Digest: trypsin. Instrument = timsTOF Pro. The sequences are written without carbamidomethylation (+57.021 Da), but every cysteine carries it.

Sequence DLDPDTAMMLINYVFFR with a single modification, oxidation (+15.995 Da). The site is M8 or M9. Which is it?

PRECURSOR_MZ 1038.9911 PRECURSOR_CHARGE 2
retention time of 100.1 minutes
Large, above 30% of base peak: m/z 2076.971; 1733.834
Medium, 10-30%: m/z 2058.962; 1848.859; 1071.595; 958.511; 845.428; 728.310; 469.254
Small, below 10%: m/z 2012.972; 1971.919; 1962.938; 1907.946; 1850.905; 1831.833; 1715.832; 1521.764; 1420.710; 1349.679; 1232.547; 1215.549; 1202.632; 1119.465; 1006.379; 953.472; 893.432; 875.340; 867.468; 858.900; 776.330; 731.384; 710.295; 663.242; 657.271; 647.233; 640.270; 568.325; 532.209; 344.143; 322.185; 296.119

Result: site M8, DLDPDTAM[Oxidation]MLINYVFFR. On the basis of b8 at 875.340 and y9 at 1202.632, the site that fits is M8, not M9.

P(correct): 0.99
Fragment assignments: 322.185: y2 +FR, 469.254: y3 +F, 568.325: y4 +V, 731.384: y5 +Y, 845.428: y6 +N, 958.511: y7 +I, 1071.595: y8 +L, 1202.632: y9 +M, 1349.679: y10 +M[Oxidation], 1420.710: y11 +A, 1521.764: y12 +T, 1733.834: y14 +PD, 1848.859: y15 +D, 344.143: b3 +DLD, 657.271: b6 +PDT, 728.310: b7 +A, 875.340: b8 +M[Oxidation], 1006.379: b9 +M, 1119.465: b10 +L, 1232.547: b11 +I, 1715.832: y14-H2O, 858.900: y14-NH3²⁺, 1831.833: y15-NH3, 710.295: b7-H2O, 2076.971: prec, 532.209: int(PDTAM[Oxidation]), 663.242: int(PDTAM[Oxidation]M)